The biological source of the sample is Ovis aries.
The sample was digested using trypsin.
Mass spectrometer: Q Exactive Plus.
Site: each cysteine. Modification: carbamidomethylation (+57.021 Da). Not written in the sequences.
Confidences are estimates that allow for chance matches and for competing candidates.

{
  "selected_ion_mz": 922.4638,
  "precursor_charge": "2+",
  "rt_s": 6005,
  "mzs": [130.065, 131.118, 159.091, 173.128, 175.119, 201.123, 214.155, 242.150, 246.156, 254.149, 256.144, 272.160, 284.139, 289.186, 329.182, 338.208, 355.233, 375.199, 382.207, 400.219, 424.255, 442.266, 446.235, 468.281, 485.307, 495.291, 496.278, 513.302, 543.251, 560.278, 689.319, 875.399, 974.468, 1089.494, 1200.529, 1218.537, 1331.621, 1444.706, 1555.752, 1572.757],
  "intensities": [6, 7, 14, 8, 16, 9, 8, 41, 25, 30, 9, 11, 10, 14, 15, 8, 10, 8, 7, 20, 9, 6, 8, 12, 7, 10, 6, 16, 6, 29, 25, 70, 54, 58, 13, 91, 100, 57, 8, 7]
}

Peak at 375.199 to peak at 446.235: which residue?
A residue mass of 71.037, that of alanine (A), matches the observed gap of 71.036.

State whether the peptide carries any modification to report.
None to report.

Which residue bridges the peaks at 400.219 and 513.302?
The spacing comes out at 113.083. That corresponds to leucine or isoleucine (L/I), residue mass 113.084.

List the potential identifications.
  ASLQLLEDVWENAEAR - very high

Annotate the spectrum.
1331.62 → y11
1218.54 → y10
875.40 → y7
1089.49 → y9
1444.71 → y12
974.47 → y8
242.15 → internal LQ
254.15 → b3-H2O
560.28 → y5
689.32 → y6
246.16 → y2
400.22 → b4
513.30 → b5
175.12 → y1
329.18 → internal SLQ
159.09 → Imm-W
1200.53 → y10-H2O
272.16 → b3
355.23 → internal LQL
495.29 → b5-H2O
201.12 → internal SL
446.24 → y4
214.16 → internal LQ-CO
375.20 → y3
173.13 → internal SL-CO
1572.76 → y13
382.21 → b4-H2O
485.31 → a5
442.27 → internal SLQL
496.28 → b5-NH3
543.25 → y5-NH3